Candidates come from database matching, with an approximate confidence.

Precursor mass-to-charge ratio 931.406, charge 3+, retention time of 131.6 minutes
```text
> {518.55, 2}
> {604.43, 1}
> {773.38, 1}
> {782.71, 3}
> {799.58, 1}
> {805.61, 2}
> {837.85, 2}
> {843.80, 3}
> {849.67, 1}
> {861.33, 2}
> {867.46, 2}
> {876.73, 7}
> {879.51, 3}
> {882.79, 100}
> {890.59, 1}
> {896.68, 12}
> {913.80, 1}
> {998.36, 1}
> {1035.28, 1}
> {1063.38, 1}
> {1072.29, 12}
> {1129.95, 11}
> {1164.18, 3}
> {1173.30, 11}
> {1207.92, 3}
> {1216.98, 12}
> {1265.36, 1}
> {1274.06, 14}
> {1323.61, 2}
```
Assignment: (+229.16)-LPGM(+15.99)EYVDGDFQC(+57.02)HTFDSSNVE (strong)
Calculated mass: 2791.1945 Da | Intensity explained: 18% | Source protein: Insulin-like growth factor-binding protein 5 (IGFBP5, P24593) | Taxon: Homo sapiens | Precursor neutral mass: 2791.196 Da | Order not fixed by the main ion series: L1-F11, Q12-F16, S19-E22
Assignments:
  1072.29 b(16)++
  1129.95 b(17)++
  1173.30 b(18)++
  1164.18 b(18)-H2O++
  1323.61 y(11)

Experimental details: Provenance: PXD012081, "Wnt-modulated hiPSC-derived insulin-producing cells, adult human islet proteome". Derived from Homo sapiens. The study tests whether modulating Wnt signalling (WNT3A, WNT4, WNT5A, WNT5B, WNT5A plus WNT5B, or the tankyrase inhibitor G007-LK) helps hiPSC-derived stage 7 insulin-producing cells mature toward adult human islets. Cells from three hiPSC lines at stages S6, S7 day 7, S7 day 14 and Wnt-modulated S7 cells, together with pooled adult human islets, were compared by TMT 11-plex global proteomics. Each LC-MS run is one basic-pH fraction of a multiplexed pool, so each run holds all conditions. The sample: run type: fraction series; material: hiPSC-derived pancreatic endocrine cells and adult pancreatic islets (mixed in TMT pool); extract: basic pH reversed-phase peptide fraction. Peptides were generated by digestion with trypsin. Data were collected with CID fragmentation on Orbitrap Fusion. MS2 resolution: low (0.5 m/z tolerance).